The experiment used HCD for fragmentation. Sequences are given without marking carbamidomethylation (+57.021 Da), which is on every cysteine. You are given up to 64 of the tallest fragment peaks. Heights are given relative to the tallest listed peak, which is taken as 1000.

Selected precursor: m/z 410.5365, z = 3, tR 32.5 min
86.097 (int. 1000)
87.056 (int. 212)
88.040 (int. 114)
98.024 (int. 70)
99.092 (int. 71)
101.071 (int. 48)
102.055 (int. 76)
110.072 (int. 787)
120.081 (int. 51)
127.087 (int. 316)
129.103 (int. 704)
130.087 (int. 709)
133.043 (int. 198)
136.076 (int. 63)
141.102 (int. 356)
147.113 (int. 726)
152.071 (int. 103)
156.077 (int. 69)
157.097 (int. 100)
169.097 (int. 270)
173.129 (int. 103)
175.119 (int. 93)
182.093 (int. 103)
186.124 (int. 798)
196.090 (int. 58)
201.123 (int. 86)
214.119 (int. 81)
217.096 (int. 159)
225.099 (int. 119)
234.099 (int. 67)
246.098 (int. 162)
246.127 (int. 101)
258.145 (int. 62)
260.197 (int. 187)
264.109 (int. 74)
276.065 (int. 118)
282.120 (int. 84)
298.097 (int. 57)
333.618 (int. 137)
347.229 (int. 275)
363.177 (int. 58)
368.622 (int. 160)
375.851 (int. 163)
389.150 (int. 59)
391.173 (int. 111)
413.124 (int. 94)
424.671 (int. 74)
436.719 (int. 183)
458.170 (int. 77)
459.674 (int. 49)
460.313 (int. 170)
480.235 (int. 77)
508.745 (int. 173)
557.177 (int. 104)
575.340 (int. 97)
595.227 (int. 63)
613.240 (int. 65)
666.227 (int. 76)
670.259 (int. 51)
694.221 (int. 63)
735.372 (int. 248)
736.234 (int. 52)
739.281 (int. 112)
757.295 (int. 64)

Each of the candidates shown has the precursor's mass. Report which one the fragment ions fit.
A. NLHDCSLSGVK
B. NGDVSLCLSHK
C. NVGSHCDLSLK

C
How many b and y ions does each candidate match? 1 for A, 1 for B and 10 for C.

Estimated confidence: 99%
Fragment annotation: immonium L/I 86.097, a1 87.056, immonium D 88.040, immonium H 110.072, y1-H2O 129.103, y1-NH3 130.087, immonium C(cam) 133.043, y1 147.113, internal VG 157.097, internal LS-CO 173.129, a2 186.124, internal LS 201.123, b2 214.119, internal SH 225.099, y2 260.197, internal GSH-H2O 264.109, internal CD 276.065, internal GSH 282.120, internal HC 298.097, y3 347.229, internal CDL 389.150, internal HCD 413.124, y7^2 436.719, y4 460.313, y8^2 480.235, y9^2 508.745, y5 575.340, y6 735.372